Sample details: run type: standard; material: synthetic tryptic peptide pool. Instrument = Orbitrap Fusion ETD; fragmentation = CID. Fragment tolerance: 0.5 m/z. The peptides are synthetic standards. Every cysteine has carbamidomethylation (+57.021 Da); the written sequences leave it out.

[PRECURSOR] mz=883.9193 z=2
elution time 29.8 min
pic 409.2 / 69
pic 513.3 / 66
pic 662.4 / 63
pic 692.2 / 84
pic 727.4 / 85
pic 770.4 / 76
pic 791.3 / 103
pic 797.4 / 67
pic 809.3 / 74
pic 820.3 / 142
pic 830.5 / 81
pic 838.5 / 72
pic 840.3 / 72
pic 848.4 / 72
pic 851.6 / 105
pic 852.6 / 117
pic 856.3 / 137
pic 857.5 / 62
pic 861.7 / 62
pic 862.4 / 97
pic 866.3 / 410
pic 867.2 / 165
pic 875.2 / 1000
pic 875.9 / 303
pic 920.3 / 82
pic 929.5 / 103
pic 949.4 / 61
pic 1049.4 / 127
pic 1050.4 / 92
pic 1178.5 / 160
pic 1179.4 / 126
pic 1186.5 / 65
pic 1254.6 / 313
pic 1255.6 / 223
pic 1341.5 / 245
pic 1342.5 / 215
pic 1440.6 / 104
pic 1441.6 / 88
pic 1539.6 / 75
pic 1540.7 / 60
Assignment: QVVVYEEEEEDGTLK - confident, 99%
Precursor mass error: -1.0 ppm | Share of listed intensity explained: 49% | Bonds covered: 9 of 14 | Termini: one end was not made by the enzyme
What each peak is:
875.2	prec-H2O++
1341.5	y11
1342.5	y11 isotope
1178.5	y10
820.3	y14++
1049.4	y9
1179.4	y10 isotope
1440.6	y12
791.3	y7
1050.4	y9 isotope
1441.6	y12 isotope
920.3	y8
770.4	y13++
1539.6	y13
409.2	b4-NH3
662.4	y6
1540.7	y13 isotope